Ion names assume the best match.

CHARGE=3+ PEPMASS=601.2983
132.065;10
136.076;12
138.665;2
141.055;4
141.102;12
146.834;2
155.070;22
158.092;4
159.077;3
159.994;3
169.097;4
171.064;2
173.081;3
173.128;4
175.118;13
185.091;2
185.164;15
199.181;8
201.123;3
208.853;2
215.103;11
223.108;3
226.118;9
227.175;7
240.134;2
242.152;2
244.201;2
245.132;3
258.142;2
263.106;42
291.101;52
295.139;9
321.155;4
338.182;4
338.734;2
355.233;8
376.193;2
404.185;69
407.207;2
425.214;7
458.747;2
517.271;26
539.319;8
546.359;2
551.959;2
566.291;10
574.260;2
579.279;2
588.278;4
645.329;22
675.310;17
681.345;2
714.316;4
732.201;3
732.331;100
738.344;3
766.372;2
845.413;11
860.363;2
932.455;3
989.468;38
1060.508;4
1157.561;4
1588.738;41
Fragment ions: {"y1 +R": 175.118, "y2 +Y": 338.182, "y3 +S": 425.214, "y4 +Y": 588.278, "y5 +S": 675.310, "y6 +G": 732.331, "y7 +L": 845.413, "y8 +S": 932.455, "y9 +G": 989.468, "y10 +A": 1060.508, "y11 +P": 1157.561, "y11++": 579.279, "b2 +[Acetyl]-TM[Oxidation]": 291.101, "b3 +L": 404.185, "b4 +L": 517.271, "b5 +Q": 645.329, "y1-NH3": 158.092, "y2-NH3": 321.155, "y3-H2O": 407.207, "y6-H2O": 714.316, "a2": 263.106, "a3": 376.193, "int. PA-CO": 141.102, "int. PA": 169.097, "int. SL-CO": 173.128, "int. LL-CO": 199.181, "int. SL": 201.123, "int. QP": 226.118, "int. LL": 227.175, "int. LQ": 242.152, "int. LLQ": 355.233, "Imm-Y": 136.076}
First choice: [Acetyl]-TM[Oxidation]LLQPAGSLGSYSYR
ID confidence: 90%
Modifications: acetylation on the N-terminus and oxidation on M2 | Theoretical neutral mass: 1800.8716 Da | Precursor error: +0.8 ppm | Share of listed intensity explained: 73% | Backbone bonds with an ion: 14 of 15 | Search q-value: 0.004 | Order not shown by the fragments: T1-M2

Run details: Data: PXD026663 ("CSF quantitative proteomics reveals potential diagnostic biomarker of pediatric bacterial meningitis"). Organism: Homo sapiens. Conditions of this sample: material: cerebrospinal fluid. Proteolysis was carried out with trypsin. Instrument: Q Exactive. Fragments with a clear isotope pattern were recalculated as singly charged ions.